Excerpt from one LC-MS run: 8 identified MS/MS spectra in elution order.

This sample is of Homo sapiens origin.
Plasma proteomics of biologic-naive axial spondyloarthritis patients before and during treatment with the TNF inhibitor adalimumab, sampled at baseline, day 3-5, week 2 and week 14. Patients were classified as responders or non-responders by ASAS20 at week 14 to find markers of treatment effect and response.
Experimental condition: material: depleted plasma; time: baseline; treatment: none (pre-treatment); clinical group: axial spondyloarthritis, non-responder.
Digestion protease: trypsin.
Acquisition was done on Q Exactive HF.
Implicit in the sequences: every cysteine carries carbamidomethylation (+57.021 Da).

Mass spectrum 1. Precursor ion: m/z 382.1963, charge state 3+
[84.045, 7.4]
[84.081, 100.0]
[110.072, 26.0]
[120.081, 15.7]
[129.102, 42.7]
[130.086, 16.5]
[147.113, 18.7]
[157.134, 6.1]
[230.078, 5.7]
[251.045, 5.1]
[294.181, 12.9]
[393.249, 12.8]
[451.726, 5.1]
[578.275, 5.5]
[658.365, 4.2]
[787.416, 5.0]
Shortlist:
- KDNEQHVFK (99%)
Modifications: none
Precursor mass error: -0.2 ppm
Neutral mass: 1143.567 Da
Assigned peaks:
84.08,immonium K-17
129.10,y1-18
110.07,immonium H
147.11,y1
130.09,y1-17
120.08,immonium F
294.18,y2
393.25,y3
84.05,immonium E-18
787.42,y6
658.37,y5

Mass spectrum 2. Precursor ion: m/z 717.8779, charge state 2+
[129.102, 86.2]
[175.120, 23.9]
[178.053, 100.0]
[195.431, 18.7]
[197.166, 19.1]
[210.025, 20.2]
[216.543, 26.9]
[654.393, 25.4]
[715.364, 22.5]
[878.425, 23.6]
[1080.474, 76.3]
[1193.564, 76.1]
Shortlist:
- KIISDYHQQFR (99%)
Modifications: none
Precursor mass error: -0.2 ppm
Neutral mass: 1433.741 Da
Assigned peaks:
1080.47,y8
1193.56,y9
175.12,y1
878.43,y6
715.36,y5

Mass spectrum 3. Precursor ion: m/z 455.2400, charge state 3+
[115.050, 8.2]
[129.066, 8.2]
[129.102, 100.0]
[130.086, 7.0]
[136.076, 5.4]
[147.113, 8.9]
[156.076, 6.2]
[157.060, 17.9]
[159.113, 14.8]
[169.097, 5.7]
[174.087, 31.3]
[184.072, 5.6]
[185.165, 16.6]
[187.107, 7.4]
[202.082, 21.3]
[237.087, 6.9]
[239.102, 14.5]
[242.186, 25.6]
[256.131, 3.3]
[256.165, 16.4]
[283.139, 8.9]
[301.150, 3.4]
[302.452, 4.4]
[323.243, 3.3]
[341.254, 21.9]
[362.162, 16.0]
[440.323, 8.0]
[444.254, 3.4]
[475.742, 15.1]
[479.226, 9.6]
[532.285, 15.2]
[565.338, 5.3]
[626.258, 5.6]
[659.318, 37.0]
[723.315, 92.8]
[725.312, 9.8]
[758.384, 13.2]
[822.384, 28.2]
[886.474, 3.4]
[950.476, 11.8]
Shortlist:
- NSVIKVPM(+15.99)MNSK (90%)
- NSVIKVPMM(+15.99)NSK (10%)
The peaks do not settle the modification site.
Modifications: oxidation on M8
Precursor mass error: -1.3 ppm
Neutral mass: 1362.698 Da
Assigned peaks for the leading candidate:
129.10,y1-18
723.32,y6
659.32,y6-64
174.09,a2
822.38,y7
242.19,internal IK
341.25,internal VIK
202.08,b2
362.16,y6^2+
532.29,y9^2+
475.74,y8^2+
159.11,internal SV-28
758.38,y7-64
950.48,y8
479.23,y4
147.11,y1
283.14,b3-18
440.32,internal VIKV
187.11,internal SV
130.09,y1-17
169.10,internal SV-18
626.26,y5
184.07,b2-18
886.47,y8-64
301.15,b3

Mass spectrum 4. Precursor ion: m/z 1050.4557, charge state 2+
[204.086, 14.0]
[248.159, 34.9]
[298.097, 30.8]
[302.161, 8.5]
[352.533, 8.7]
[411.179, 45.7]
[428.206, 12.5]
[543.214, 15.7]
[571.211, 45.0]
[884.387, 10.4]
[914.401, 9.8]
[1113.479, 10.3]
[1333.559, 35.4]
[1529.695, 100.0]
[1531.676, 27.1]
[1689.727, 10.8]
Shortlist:
- LCHCPVGYTGAFCDVDTK (90%)
Modifications: only the fixed ones
Precursor mass error: +2.8 ppm
Neutral mass: 2098.897 Da
Assigned peaks:
1529.70,y14
411.18,b3
571.21,b4
1333.56,y12
248.16,y2
298.10,internal CH
543.21,a4
1689.73,y15
884.39,y7
1113.48,y10

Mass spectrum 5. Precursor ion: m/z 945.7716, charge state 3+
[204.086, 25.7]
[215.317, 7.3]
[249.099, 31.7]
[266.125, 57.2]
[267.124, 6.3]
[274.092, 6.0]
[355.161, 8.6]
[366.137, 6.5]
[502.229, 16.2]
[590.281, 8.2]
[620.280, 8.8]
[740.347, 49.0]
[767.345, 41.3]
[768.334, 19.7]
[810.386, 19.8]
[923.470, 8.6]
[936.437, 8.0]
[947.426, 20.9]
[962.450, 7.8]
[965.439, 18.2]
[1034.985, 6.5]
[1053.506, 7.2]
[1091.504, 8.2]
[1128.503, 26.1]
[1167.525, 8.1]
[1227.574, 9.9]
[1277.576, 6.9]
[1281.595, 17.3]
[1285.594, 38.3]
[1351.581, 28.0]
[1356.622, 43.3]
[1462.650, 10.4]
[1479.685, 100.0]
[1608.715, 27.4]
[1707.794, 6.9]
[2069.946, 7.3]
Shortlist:
- HQPQEFPTYVEPTNDEICEAFRK (99%)
Modifications: only the fixed ones
Precursor mass error: -1.4 ppm
Neutral mass: 2834.293 Da
Assigned peaks:
1479.69,y12
266.13,b2
740.35,y12^2+
1356.62,b11
767.35,b6
1285.59,y21^2+
249.10,b2-17
1608.72,y13
1128.50,b9
947.43,b8-18
810.39,y6
965.44,b8
1281.60,y10
502.23,internal PQEF
1462.65,y12-17
1227.57,b10
620.28,b5
923.47,y7
355.16,internal PQE
590.28,internal PTYVE
1167.53,y9
1707.79,y14
1034.99,y17^2+

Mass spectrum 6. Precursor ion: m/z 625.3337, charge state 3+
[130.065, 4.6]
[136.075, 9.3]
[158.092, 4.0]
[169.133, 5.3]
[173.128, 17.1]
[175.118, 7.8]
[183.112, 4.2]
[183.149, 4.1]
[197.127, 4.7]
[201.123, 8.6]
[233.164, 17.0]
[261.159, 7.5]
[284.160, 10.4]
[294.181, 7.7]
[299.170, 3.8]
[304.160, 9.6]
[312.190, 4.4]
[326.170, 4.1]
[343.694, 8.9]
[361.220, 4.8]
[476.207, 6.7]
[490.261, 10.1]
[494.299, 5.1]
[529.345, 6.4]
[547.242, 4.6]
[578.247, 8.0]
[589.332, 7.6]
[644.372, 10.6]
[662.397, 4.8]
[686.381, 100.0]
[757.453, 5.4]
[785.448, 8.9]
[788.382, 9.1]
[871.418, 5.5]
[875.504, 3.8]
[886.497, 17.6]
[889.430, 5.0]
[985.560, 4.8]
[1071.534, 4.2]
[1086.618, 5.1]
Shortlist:
- LFDSDPITVTVPVEVSR (99%)
Modifications: none
Precursor mass error: -2.1 ppm
Neutral mass: 1872.979 Da
Assigned peaks:
686.38,y6
886.50,y8
173.13,internal TV-28
233.16,a2
490.26,y4
788.38,b7
343.69,y6^2+
785.45,y7
201.12,internal TV
578.25,b5
175.12,y1
294.18,internal PIT-18
589.33,y5
261.16,b2
871.42,b8-18
169.13,internal VP-28
1086.62,y10
889.43,b8
985.56,y9
361.22,y3
197.13,internal VP
312.19,internal PIT
1071.53,b10-18
183.11,internal TV-18
326.17,internal DPI
158.09,y1-17

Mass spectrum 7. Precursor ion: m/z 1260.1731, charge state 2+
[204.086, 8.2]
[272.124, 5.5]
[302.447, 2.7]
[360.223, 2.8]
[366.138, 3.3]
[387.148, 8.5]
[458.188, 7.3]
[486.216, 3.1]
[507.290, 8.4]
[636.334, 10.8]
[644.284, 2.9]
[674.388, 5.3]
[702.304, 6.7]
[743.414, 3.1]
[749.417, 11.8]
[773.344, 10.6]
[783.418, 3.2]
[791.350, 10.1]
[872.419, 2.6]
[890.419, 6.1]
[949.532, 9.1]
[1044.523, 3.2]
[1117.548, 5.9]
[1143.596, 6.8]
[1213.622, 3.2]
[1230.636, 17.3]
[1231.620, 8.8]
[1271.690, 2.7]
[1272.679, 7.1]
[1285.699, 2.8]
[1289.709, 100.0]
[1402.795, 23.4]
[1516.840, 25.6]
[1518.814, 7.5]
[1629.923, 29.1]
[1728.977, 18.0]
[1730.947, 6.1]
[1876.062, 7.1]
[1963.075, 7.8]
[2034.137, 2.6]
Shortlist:
- VDDGVASFVLNLPSGVTVLEFNVK (99%)
Modifications: none
Precursor mass error: -0.1 ppm
Neutral mass: 2518.332 Da
Assigned peaks:
1289.71,y12
1629.92,y15
1516.84,y14
1402.80,y13
1728.98,y16
1230.64,b12
749.42,y6
636.33,y5
773.34,b8-18
791.35,b8
949.53,y8
387.15,b4
507.29,y4
1963.08,y18
1876.06,y17
1272.68,y12-17
890.42,b9
1117.55,b11
272.12,internal DGV
1213.62,b12-17
486.22,b5
644.28,b7
360.22,y3
1271.69,y12-18
2034.14,y19
872.42,b9-18

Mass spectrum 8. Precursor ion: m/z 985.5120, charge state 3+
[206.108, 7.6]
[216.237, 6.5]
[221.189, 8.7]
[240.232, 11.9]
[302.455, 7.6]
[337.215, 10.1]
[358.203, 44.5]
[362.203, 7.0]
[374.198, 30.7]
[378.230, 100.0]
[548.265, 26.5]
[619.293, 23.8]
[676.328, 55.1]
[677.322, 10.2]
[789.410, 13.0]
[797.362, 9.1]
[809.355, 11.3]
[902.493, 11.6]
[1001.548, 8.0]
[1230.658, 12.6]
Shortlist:
- VETNM(+15.99)AFSPFSIASLLTQVLLGAGENTK (90%)
Modifications: oxidation on M5
Precursor mass error: +1.2 ppm
Neutral mass: 2953.514 Da
Assigned peaks:
676.33,y7
548.27,y5
619.29,y6
789.41,y8
1230.66,y12
902.49,y9
809.36,b7
1001.55,y10
362.20,y3